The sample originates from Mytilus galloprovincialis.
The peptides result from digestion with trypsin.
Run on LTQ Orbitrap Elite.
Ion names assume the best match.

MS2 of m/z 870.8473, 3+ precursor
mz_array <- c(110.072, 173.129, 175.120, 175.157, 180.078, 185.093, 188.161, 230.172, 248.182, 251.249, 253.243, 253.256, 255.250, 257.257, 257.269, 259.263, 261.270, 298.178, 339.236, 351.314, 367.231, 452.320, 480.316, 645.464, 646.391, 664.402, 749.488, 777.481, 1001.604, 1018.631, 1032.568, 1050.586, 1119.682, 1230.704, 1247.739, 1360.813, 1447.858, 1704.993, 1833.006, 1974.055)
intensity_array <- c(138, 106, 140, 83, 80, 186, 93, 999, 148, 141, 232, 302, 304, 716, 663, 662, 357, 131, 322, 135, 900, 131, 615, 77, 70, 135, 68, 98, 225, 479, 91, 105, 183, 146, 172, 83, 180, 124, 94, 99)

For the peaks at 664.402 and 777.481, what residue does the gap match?
The peaks are 113.079 apart, matching leucine or isoleucine (L/I) with residue mass 113.084.

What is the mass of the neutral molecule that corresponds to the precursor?
2609.520 Da, from (m/z − 1.00728) × 3.

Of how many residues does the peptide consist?
19 residues.

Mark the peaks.
mz,ion
175.120,y1
645.464,y3
1018.631,y6
1119.682,y7
1247.739,y8
1360.813,y9
1447.858,y10
1704.993,y13
367.231,b1
480.316,b2
664.402,b4
777.481,b5
1050.586,b8
1001.604,y6-NH3
1230.704,y8-NH3
646.391,b4-H2O
1032.568,b8-H2O
339.236,a1
452.320,a2
749.488,a5
185.093,int(PS)
298.178,int(LPS)
110.072,Imm-H
230.172,whole tag

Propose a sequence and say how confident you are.
[TMT6plex]-HLPSIEGSLSLQTPFEK[TMT6plex]LR
Confidence in the match: almost certain, 99%
Other candidates: none in contention